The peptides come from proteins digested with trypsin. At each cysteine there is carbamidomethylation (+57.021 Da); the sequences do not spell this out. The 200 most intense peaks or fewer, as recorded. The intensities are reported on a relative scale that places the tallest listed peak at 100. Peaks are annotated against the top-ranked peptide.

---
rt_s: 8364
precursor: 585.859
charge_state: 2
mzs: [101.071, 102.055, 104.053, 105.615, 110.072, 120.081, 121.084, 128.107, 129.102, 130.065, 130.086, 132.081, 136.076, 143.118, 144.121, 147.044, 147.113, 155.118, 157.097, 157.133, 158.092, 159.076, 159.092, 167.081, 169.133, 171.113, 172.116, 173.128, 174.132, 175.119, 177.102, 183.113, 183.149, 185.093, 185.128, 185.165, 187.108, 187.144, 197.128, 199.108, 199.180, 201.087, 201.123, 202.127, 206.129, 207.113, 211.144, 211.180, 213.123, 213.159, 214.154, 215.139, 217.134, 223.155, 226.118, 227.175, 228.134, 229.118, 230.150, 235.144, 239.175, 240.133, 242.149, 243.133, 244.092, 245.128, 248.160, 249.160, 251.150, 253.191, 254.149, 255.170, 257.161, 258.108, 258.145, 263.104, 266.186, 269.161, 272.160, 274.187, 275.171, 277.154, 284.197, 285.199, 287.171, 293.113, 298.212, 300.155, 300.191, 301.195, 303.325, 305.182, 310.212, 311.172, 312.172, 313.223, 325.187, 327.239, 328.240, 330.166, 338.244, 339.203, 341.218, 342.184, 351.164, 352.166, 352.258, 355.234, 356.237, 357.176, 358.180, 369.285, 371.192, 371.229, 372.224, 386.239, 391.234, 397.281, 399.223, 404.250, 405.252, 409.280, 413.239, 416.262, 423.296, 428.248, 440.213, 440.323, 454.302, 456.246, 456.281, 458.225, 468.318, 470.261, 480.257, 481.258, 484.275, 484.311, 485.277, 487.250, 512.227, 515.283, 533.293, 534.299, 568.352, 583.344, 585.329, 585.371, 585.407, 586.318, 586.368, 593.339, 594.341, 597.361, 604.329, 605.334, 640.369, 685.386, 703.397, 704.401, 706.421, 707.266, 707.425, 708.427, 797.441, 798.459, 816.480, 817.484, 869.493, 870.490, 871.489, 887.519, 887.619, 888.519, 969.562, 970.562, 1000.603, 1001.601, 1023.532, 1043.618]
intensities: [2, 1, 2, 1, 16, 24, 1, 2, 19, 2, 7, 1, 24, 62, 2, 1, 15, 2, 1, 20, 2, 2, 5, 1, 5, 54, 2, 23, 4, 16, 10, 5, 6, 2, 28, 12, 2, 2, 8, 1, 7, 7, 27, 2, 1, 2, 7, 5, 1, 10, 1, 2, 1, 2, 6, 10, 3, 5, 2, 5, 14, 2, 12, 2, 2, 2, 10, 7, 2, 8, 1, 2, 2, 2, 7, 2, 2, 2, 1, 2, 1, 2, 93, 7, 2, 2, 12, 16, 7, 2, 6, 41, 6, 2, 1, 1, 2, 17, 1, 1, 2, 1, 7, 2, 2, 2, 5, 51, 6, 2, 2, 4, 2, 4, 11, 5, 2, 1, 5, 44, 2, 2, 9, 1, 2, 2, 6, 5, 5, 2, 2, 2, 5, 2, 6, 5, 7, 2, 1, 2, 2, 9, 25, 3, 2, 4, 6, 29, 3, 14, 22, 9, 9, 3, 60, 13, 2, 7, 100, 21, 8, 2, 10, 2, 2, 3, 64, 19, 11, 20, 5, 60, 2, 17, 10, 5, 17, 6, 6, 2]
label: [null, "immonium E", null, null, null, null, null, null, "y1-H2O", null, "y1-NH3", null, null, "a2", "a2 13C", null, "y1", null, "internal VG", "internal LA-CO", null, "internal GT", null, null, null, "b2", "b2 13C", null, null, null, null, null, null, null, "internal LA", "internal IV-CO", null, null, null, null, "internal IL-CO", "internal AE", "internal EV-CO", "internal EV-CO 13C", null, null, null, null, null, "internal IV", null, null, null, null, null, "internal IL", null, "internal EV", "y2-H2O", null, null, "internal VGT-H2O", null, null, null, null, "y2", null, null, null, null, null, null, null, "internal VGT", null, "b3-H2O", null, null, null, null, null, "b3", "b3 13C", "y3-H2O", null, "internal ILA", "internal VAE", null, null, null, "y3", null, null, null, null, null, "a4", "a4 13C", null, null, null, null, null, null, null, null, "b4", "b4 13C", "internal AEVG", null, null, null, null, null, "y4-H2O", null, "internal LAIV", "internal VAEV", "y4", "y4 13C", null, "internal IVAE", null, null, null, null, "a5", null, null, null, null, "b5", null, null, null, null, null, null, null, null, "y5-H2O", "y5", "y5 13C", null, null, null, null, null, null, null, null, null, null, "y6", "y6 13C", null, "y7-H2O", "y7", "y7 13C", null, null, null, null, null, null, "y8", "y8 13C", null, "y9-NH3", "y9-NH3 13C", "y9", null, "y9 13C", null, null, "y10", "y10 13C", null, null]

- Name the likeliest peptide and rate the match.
  GILAIVAEVGTK (prob. 0.99)

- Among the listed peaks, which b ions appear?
  b2, b3, b4 and b5.